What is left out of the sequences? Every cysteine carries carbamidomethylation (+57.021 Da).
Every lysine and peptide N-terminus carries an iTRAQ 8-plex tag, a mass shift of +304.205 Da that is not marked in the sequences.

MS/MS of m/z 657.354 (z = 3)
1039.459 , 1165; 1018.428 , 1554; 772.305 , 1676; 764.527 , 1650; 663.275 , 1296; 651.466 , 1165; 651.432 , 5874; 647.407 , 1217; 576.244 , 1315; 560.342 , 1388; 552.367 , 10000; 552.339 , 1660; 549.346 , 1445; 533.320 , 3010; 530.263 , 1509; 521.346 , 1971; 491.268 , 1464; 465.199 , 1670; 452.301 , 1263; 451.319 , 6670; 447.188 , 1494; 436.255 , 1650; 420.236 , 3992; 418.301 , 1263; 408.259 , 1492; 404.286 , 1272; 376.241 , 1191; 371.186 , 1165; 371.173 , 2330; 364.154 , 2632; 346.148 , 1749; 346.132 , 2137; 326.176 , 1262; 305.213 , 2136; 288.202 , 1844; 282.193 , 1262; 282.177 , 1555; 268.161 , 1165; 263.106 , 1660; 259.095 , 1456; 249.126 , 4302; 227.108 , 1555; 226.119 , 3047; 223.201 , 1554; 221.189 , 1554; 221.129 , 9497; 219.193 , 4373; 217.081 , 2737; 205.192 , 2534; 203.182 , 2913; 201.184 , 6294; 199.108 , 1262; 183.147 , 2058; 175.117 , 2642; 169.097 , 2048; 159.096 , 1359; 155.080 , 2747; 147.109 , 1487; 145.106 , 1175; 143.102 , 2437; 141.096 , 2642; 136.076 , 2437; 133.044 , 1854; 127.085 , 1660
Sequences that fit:
* DILIPPEGELDADLR 45%
Fragment ions:
mz,ion
175.117,y1
288.202,y2
305.213,tag ion
420.236,b1
533.320,b2

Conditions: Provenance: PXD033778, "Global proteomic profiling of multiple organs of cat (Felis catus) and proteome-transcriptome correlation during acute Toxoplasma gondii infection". The material is from Felis catus. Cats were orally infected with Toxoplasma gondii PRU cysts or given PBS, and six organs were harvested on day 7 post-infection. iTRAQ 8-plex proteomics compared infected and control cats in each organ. Sample details: time: 7 days post-infection. Digestion enzyme: trypsin. For these measurements the instrument was TripleTOF 5600.